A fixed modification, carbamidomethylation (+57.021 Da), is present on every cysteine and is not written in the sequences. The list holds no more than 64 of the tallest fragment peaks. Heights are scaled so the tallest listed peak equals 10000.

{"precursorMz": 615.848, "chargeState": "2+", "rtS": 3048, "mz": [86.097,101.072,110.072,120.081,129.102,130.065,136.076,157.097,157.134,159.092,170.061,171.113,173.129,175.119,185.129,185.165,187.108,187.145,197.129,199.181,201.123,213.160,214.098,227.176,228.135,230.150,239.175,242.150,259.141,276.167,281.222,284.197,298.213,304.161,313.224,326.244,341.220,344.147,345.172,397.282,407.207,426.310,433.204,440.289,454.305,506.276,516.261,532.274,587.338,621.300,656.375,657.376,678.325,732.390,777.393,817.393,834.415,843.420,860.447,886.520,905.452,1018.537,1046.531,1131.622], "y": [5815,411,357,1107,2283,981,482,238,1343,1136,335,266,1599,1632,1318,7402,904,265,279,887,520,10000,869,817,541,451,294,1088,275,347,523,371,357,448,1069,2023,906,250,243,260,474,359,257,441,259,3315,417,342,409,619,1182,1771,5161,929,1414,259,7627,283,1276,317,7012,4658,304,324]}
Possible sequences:
  VLLAGVGDVMTR (firm, 99%)
Backbone bonds with an ion: 11 of 11 | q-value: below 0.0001 | From protein: Luciferase-like domain-containing protein (FRAAL3969, Q0RIQ6) | Location: 158-169 | Protein's organism: Frankia alni
Fragment assignments: {"immonium L/I": 86.097, "internal GV-CO": 129.102, "internal GV": 157.097, "internal LA-CO": 157.134, "y1": 175.119, "internal LA": 185.129, "a2": 185.165, "internal LL-CO": 199.181, "b2": 213.160, "internal LL": 227.176, "internal AGV": 228.135, "internal LAG": 242.150, "y2-NH3": 259.141, "y2": 276.167, "internal LLA": 298.213, "b3": 326.244, "internal LAGV": 341.220, "b4": 397.282, "y3": 407.207, "a5": 426.310, "b5": 454.305, "y4": 506.276, "y5": 621.300, "y6": 678.325, "y7": 777.393, "y8-NH3": 817.393, "y8": 834.415, "y9": 905.452, "y10": 1018.537, "y11": 1131.622}

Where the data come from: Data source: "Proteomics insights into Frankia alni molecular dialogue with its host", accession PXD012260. Species of origin: Frankia alni ACN14a. Proteomic profiling of the nitrogen-fixing actinobacterium Frankia alni ACN14a to define proteins involved in its molecular dialogue with its actinorhizal plant host. Experimental condition: strain: ACN14a. Proteolytic enzyme: trypsin. Data were collected on Q Exactive.